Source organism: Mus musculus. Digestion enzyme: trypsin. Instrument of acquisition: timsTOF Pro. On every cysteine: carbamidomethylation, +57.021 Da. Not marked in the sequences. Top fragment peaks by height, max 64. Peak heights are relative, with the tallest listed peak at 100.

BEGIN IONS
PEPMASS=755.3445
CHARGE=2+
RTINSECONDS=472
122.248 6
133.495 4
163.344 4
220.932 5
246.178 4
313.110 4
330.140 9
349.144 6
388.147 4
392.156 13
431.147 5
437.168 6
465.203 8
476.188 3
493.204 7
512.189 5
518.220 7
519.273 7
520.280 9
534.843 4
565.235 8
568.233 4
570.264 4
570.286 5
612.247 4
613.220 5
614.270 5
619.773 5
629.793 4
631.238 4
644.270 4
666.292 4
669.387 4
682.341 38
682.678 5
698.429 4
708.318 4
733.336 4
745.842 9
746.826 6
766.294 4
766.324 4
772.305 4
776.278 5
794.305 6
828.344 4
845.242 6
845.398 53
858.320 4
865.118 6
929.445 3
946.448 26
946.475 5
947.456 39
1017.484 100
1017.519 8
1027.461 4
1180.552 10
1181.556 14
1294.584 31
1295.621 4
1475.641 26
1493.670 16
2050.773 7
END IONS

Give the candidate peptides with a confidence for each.
1. TNNYATYYADSVK (confidence 99%)

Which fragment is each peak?
1017.484 y_9, 845.398 y_7, 682.341 y_6, 1294.584 y_11, 946.448 y_8, 1181.556 y_10+i, 392.156 internal NNY, 1180.552 y_10, 330.140 b_3, 465.203 a_4, 493.204 b_4, 519.273 y_5, 437.168 internal YADS, 746.826 precursor-NH3^2, 313.110 b_3-NH3, 246.178 y_2, 828.344 b_7

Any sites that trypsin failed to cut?
Missed sites: 0.

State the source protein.
Anti-lipoteichoic acid heavy chain variable region (Q2VR03), residues 55 to 67.

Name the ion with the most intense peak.
The ion at m/z 1017.484 is y_9, corresponding to the last 9 residues (ATYYADSVK), charge 1+.